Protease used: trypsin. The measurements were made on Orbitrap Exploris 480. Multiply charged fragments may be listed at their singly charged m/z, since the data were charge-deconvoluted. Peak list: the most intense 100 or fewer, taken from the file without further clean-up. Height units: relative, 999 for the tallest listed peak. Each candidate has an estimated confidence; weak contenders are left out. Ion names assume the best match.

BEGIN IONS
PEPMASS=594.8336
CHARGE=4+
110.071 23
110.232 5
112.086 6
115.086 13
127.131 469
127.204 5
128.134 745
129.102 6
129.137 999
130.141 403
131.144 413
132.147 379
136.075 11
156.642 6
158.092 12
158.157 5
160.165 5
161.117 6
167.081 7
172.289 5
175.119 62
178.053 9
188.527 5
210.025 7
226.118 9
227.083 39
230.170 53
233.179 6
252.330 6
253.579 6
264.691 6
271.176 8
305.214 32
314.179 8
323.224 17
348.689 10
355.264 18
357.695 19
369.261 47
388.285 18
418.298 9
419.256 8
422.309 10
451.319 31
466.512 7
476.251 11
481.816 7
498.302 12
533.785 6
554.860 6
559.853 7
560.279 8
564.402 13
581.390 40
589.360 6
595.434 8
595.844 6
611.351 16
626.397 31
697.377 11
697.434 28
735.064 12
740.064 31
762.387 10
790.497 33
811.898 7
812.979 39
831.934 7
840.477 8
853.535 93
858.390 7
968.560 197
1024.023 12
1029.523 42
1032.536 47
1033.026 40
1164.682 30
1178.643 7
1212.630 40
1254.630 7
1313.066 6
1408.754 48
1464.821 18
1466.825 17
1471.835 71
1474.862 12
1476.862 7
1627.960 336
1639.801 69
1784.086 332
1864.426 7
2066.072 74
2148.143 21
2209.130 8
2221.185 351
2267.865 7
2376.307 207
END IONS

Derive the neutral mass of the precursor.
M = (m/z − 1.00728) × 4 = 2375.305 Da.

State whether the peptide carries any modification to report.
Yes: a TMTpro tag on the N-terminus and a TMTpro tag on K1.

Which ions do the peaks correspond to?
imm. R-17: 112.086
reporter ion: 127.131
reporter ion: 128.134
reporter ion: 129.137
reporter ion: 130.141
reporter ion: 131.144
reporter ion: 132.147
y1-17: 158.092
y1: 175.119
y2-17: 271.176
cleaved tag: 305.214
b1^2+: 369.261
b3^2+: 481.816
y9-17^2+: 533.785
y5: 626.397
y6: 697.434
b8^2+: 762.387
y14-17^2+: 811.898
b9-17^2+: 831.934
y7: 853.535
y8: 968.560
b5: 1164.682
y10: 1212.630
b7: 1408.754
y14: 1639.801
precursor: 2376.307

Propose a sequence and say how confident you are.
- (+304.21)-K(+304.21)PQSDEDDRAPLQLR | 99%

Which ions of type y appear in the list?
y1, y5, y6, y7, y8, y10 and y14.

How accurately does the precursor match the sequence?
Computed m/z 594.8336, giving -0.1 ppm error.

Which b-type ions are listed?
b1, b3, b5, b7 and b8.